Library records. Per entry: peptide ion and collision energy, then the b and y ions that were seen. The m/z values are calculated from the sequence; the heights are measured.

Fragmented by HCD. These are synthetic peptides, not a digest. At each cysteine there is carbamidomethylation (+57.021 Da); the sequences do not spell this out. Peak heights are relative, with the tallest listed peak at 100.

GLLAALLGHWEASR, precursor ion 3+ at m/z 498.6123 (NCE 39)
171.11	32	b2
175.12	16	y1
262.15	4	y2
284.20	18	b3
333.19	22	y3
355.23	5	b4
393.19	41	y6 2+
421.70	27	y7 2+
426.27	3	b5
462.23	30	y4
478.24	26	y8 2+
534.78	14	y9 2+
570.30	15	y10 2+
605.82	11	y11 2+
648.31	88	y5
785.37	27	y6
842.39	100	y7
955.47	49	y8
1068.56	10	y9
1139.60	6	y10

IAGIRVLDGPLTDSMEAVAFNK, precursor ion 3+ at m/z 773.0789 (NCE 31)
147.11	22	y1
185.13	25	b2
242.15	11	b3
261.16	48	y2
408.22	42	y3
448.27	5	b9 2+
479.26	76	y4
496.80	20	b10 2+
553.34	7	b11 2+
578.33	33	y5
603.86	22	b12 2+
610.40	10	b6
649.37	44	y6
661.38	10	b13 2+
704.89	13	b14 2+
711.85	9	y13 2+
723.49	22	b7
770.41	5	b15 2+
778.41	67	y7
838.51	54	b8
870.45	7	b17 2+
895.54	100	b9
909.45	29	y8
992.59	9	b10
996.48	38	y9
1038.54	8	y19 2+
1067.05	18	y20 2+
1102.57	9	y21 2+
1105.67	34	b11
1111.51	42	y10
1206.72	6	b12
1212.56	41	y11
1321.75	6	b13
1325.64	7	y12
1408.78	5	b14

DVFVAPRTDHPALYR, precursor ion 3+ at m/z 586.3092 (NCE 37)
175.12	62	y1
215.10	39	b2
310.18	25	y5 2+
338.18	8	y2
362.17	17	b3
451.27	11	y3
461.24	2	b4
522.30	27	y4
613.33	34	y10 2+
619.36	48	y5
648.84	89	y11 2+
698.38	77	y12 2+
756.42	58	y6
771.91	100	y13 2+
886.48	9	b8
972.49	9	y8
1001.51	13	b9
1138.56	3	b10